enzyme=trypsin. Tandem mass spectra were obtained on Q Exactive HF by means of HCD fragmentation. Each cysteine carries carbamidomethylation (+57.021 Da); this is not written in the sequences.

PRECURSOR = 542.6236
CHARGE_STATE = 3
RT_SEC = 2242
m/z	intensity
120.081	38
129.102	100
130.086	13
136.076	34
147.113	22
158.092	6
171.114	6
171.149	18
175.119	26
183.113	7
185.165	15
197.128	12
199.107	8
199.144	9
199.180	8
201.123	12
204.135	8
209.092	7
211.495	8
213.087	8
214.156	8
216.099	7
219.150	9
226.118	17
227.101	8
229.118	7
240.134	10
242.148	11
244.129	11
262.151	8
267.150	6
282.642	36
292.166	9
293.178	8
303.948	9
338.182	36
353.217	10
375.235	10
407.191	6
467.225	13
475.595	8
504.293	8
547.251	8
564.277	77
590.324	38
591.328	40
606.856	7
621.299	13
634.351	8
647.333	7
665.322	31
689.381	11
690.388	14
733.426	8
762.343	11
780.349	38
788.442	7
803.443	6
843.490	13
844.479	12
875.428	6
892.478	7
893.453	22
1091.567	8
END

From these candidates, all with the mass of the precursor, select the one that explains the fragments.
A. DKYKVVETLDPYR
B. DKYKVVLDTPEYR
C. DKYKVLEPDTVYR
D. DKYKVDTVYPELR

Final answer: B, DKYKVVLDTPEYR.

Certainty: confident, 98%
Peaks accounted for: immonium Y 136.076, y(1)-NH3 158.092, internal-TP-CO 171.114, internal-VV-CO 171.149, y(1) 175.119, internal-TP 199.107, internal-VV 199.144, internal-LD-CO 201.123, b(2)-H2O 226.118, b(2)-NH3 227.101, internal-LD 229.118, b(2) 244.129, y(4)^2 282.642, internal-KY 292.166, y(2) 338.182, b(3) 407.191, y(3) 467.225, y(4)-NH3 547.251, y(4) 564.277, b(5) 634.351, y(5) 665.322, b(6) 733.426, y(6)-H2O 762.343, y(6) 780.349, y(7)-H2O 875.428, y(9) 1091.567